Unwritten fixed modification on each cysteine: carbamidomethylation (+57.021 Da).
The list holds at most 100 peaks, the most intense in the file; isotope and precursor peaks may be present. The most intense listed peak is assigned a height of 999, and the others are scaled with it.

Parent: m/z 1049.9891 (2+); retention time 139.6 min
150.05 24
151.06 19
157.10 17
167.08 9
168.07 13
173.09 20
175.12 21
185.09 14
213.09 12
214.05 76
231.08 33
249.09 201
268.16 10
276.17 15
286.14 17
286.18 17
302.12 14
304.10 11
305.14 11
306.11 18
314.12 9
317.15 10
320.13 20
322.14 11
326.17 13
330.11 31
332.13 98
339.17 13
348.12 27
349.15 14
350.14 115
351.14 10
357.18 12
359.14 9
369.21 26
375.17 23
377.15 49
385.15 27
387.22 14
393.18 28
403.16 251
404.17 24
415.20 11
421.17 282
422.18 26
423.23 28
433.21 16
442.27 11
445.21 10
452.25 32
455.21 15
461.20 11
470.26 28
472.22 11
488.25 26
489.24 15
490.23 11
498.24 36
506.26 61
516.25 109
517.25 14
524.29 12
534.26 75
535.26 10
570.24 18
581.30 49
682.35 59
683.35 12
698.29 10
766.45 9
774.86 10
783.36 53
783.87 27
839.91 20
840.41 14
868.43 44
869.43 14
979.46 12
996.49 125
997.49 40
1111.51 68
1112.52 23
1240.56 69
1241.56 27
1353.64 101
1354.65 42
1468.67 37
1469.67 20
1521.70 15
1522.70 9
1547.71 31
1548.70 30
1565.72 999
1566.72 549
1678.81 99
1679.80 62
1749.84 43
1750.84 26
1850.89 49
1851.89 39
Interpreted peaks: 173.09 is internal TA, 175.12 is y1, 185.09 is b2-CH4SO, 213.09 is internal PD, 231.08 is b2-H2O, 249.09 is b2, 268.16 is internal TAL-H2O, 276.17 is y2, 286.14 is b3-CH4SO, 286.18 is internal TAL, 302.12 is internal M[+15.9949]TA-H2O, 320.13 is internal M[+15.9949]TA, 322.14 is a3, 326.17 is internal LPD, 332.13 is b3-H2O, 350.14 is b3, 351.14 is b3 M+1, 357.18 is b4-CH4SO, 393.18 is a4, 403.16 is b4-H2O, 404.17 is b4-H2O M+1, 421.17 is b4, 422.18 is b4 M+1, 423.23 is y3, 433.21 is internal M[+15.9949]TAL, 455.21 is internal PDLE, 470.26 is b5-CH4SO, 506.26 is a5, 516.25 is b5-H2O, 517.25 is b5-H2O M+1, 534.26 is b5, 535.26 is b5 M+1, 570.24 is internal PDLED, 581.30 is y5, 682.35 is y6, 683.35 is y6 M+1, 698.29 is internal PDLEDQ, 783.36 is y13²⁺, 783.87 is y13²⁺ M+1, 839.91 is y14²⁺, 840.41 is y14²⁺ M+1, 868.43 is y7, 869.43 is y7 M+1, 979.46 is y8-NH3, 996.49 is y8, 997.49 is y8 M+1, 1111.51 is y9, 1112.52 is y9 M+1, 1240.56 is y10, 1241.56 is y10 M+1, 1353.64 is y11, 1354.65 is y11 M+1, 1468.67 is y12, 1469.67 is y12 M+1, 1547.71 is y13-H2O, 1565.72 is y13, 1566.72 is y13 M+1, 1678.81 is y14, 1679.80 is y14 M+1, 1749.84 is y15, 1750.84 is y15 M+1, 1850.89 is y16, 1851.89 is y16 M+1
Best hit: TM[+15.9949]TALPDLEDQWTGTFTR
P(correct): 99%
Chemical formula: C91H139N23O32S
Mass error: -1.9 ppm
Share of listed intensity explained: 86%
Bonds covered: 15 of 17
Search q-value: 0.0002
Observed mass: 2097.964 Da

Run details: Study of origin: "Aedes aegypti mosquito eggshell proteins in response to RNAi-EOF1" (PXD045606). The sample under study is from Aedes aegypti aegypti. Sample conditions: material: eggshell from mature ovarian follicles; extract: 6 M guanidine hydrochloride extraction, gel band; time: 4 days after blood meal. Digestion was done with trypsin. Acquisition was done on Q Exactive Plus.